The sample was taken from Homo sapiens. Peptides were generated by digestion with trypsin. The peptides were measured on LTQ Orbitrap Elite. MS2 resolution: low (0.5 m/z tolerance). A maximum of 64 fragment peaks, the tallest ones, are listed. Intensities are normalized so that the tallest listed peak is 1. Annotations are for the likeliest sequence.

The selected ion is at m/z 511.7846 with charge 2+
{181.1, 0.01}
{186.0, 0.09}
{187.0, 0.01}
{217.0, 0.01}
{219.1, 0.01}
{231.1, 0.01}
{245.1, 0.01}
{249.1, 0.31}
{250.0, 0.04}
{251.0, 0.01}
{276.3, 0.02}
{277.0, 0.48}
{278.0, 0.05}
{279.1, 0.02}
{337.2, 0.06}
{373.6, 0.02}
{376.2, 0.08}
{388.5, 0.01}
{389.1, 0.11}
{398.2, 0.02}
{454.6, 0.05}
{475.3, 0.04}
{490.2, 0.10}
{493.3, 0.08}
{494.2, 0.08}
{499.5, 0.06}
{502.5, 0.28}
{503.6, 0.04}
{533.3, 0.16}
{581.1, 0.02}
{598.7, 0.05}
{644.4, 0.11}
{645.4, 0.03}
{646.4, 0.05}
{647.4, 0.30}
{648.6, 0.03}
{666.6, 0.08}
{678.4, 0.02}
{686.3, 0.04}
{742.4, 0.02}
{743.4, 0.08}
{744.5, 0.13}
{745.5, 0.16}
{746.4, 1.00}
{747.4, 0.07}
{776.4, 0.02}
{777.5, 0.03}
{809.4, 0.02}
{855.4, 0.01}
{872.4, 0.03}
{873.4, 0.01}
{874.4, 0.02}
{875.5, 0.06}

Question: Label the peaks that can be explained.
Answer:
| m/z | ion |
|---|---|
| 746.4 | y(6)+ |
| 277.0 | b(2)+ |
| 249.1 | a(2)+ |
| 647.4 | y(5)+ |
| 533.3 | y(4)+ |
| 490.2 | b(4)+ |
| 376.2 | b(3)+ |
| 747.4 | y(6)+ isotope |
| 875.5 | y(7)+ |
| 337.2 | y(2)+ |
| 686.3 | b(6)+ |
| 872.4 | b(7)+ |
| 648.6 | y(5)+ isotope |
| 873.4 | b(7)+ isotope |

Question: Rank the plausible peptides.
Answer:
* FEVNPVWK(+4.03) 99%

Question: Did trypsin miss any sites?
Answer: None were missed.

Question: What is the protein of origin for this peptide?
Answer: CTP synthase 1 (CTPS1, P17812), residues 482 to 489.

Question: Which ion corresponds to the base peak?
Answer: m/z 746.4 = y(6)+; the last 6 residues (VNPVWK), charge 1+.

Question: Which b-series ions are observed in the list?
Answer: b2, b3, b4, b6 and b7.